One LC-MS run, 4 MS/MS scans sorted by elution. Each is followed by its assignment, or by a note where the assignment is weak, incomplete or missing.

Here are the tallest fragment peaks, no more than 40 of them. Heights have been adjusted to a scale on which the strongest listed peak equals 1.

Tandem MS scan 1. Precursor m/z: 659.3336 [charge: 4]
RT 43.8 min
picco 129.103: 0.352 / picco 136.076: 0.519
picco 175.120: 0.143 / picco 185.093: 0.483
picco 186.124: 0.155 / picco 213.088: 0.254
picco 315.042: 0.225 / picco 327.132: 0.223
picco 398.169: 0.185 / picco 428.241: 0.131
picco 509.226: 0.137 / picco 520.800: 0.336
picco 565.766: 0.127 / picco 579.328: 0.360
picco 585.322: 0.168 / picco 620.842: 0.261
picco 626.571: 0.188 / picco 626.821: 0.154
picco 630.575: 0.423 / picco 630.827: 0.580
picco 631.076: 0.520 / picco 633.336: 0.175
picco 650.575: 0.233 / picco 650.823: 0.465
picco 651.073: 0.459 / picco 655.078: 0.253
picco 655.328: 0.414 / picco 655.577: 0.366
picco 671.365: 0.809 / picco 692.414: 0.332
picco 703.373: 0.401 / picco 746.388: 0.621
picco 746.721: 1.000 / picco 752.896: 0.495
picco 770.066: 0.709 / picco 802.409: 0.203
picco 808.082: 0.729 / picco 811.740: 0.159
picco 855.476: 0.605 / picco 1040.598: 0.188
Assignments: 136.076 [imm. Y], 175.120 [y_1], 185.093 [a_2], 186.124 [internal GK], 213.088 [b_2], 327.132 [b_3], 398.169 [b_4], 428.241 [y_6^2], 509.226 [b_9^2], 520.800 [y_8^2], 565.766 [b_10^2], 579.328 [y_4], 585.322 [y_9^2], 620.842 [y_10^2], 630.575 [y_21^4], 630.827 [y_21^4+i], 631.076 [y_21^4+2i], 655.078 [prec-NH3^4], 655.328 [prec-NH3^4+i], 655.577 [prec-NH3^4+2i], 671.365 [y_11^2], 692.414 [y_5], 703.373 [y_17^3], 746.388 [y_18^3], 746.721 [y_18^3+i], 752.896 [y_12^2], 770.066 [y_19^3], 808.082 [y_20^3], 855.476 [y_6], 1040.598 [y_8]
Candidates:
* DPNAEGRYNLYTAEGKYIFKER: firm
Mods: none
Elemental formula: C118H176N32O37
Intensity explained: 82%
Protein match: Activating signal cointegrator 1 complex subunit 1 (ASCC1, Q8N9N2)
Location: 316-337
Species: Homo sapiens
Order not shown by the fragments: G6-N9, G15-K16, F19-E21

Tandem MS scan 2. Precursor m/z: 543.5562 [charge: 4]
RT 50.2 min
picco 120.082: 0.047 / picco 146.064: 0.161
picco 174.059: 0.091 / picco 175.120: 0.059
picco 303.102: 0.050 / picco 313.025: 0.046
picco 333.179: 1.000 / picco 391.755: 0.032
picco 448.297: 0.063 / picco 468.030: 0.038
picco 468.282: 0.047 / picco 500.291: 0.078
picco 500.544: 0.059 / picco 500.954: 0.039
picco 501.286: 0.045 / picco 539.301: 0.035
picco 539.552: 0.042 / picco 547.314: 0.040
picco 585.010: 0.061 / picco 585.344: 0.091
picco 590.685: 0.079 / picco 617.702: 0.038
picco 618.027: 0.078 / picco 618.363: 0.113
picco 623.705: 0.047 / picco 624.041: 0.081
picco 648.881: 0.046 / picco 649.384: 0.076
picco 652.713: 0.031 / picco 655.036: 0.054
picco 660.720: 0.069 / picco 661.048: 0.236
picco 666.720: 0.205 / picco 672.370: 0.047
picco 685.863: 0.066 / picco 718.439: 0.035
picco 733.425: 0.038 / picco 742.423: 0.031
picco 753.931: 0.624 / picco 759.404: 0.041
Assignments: 146.064 [a_1], 174.059 [b_1], 175.120 [y_1], 303.102 [b_2], 333.179 [y_5^2], 468.030 [y_15^4], 468.282 [y_15^4+i], 500.291 [y_16^4], 500.544 [y_16^4+i], 500.954 [y_12^3], 501.286 [y_12^3+i], 539.301 [prec-NH3^4], 539.552 [prec-NH3^4+i], 590.685 [y_14^3], 623.705 [y_15^3], 624.041 [y_15^3+i], 666.720 [y_16^3], 753.931 [b_12^2]
Candidates:
* (+42.01)-MEVLRPQLIRIDGRNYR: good
Mods: acetylation on the N-terminus
Elemental formula: C94H159N31O26S
Intensity explained: 67%
Protein match: Activating signal cointegrator 1 complex subunit 1 (ASCC1, Q8N9N2)
Location: 1-17
Species: Homo sapiens
Order not shown by the fragments: L4-R5, P6-D12, G13-Y16

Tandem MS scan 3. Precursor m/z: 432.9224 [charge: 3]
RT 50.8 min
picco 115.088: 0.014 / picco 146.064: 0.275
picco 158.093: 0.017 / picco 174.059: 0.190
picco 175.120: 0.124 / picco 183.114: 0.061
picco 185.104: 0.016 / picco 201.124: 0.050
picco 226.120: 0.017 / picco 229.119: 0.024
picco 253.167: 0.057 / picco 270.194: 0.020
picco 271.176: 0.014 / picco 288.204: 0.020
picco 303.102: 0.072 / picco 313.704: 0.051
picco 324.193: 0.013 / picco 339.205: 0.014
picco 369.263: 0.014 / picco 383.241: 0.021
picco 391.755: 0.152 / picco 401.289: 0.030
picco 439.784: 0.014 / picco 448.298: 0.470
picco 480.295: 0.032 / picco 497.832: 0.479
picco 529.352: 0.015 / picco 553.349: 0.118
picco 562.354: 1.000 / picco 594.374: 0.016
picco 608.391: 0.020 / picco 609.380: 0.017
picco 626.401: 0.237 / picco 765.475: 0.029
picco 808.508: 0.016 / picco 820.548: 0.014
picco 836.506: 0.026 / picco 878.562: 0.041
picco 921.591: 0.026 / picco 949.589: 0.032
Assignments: 146.064 [a_1], 158.093 [y_1-NH3], 174.059 [b_1], 175.120 [y_1], 201.124 [internal EV-CO], 226.120 [internal PQ], 229.119 [internal EV], 270.194 [y_2-H2O], 271.176 [y_2-NH3], 288.204 [y_2], 303.102 [b_2], 313.704 [y_5^2], 339.205 [internal PQL], 369.263 [internal VLR], 383.241 [y_6-NH3^2], 391.755 [y_6^2], 401.289 [y_3], 439.784 [y_7-NH3^2], 448.298 [y_7^2], 497.832 [y_8^2], 529.352 [y_4], 553.349 [y_9-H2O^2], 562.354 [y_9^2], 609.380 [y_5-NH3], 626.401 [y_5], 765.475 [y_6-NH3], 878.562 [y_7-NH3]
Candidates:
* (+42.01)-MEVLRPQLIR: firm
Mods: acetylation on the N-terminus
Elemental formula: C57H101N17O15S
Intensity explained: 91%
Protein match: Activating signal cointegrator 1 complex subunit 1 (ASCC1, Q8N9N2)
Location: 1-10
Species: Homo sapiens
Order not shown by the fragments: none

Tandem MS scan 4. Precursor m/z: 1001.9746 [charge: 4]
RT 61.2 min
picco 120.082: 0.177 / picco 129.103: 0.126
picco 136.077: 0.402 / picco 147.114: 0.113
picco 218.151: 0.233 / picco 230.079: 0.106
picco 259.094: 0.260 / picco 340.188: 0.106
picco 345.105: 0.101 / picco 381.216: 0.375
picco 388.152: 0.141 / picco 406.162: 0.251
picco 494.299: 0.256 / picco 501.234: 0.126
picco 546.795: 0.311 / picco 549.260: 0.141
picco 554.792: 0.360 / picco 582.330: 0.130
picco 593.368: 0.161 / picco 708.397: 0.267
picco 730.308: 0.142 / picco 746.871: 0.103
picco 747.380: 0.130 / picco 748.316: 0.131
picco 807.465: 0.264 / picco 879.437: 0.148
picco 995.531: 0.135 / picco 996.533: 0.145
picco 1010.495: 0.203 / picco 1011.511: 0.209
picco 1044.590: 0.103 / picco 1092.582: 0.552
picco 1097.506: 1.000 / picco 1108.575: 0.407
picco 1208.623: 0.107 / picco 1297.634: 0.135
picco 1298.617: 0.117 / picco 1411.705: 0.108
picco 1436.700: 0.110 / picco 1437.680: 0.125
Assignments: 120.082 [imm. F], 129.103 [y_1-H2O], 136.077 [imm. Y], 147.114 [y_1], 218.151 [y_2], 230.079 [internal ND], 259.094 [b_2], 340.188 [internal PLE], 345.105 [internal NDD], 381.216 [y_3], 388.152 [b_3-H2O], 406.162 [b_3], 494.299 [y_4], 501.234 [b_4-H2O], 546.795 [y_10^2], 593.368 [y_5], 708.397 [y_6], 730.308 [b_6-H2O], 748.316 [b_6], 807.465 [y_7], 879.437 [b_16^2], 995.531 [y_9], 996.533 [y_9+i], 1092.582 [y_10]
Candidates:
* EEFINDISGGKPLEVEMAGIEYM(+15.99)NDDPGMVDVLYAK: tentative
* EEFINDISGGKPLEVEM(+15.99)AGIEYMNDDPGMVDVLYAK: speculative
* EEFINDISGGKPLEVEMAGIEYMNDDPGM(+15.99)VDVLYAK: speculative
Same sequence; the site is what is uncertain.
Protein match: Activating signal cointegrator 1 complex subunit 1 (ASCC1, Q8N9N2)
Location: 233-268
Species: Homo sapiens

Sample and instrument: This sample is of Homo sapiens origin. The sample was digested using trypsin. For these spectra the fragmentation method was HCD.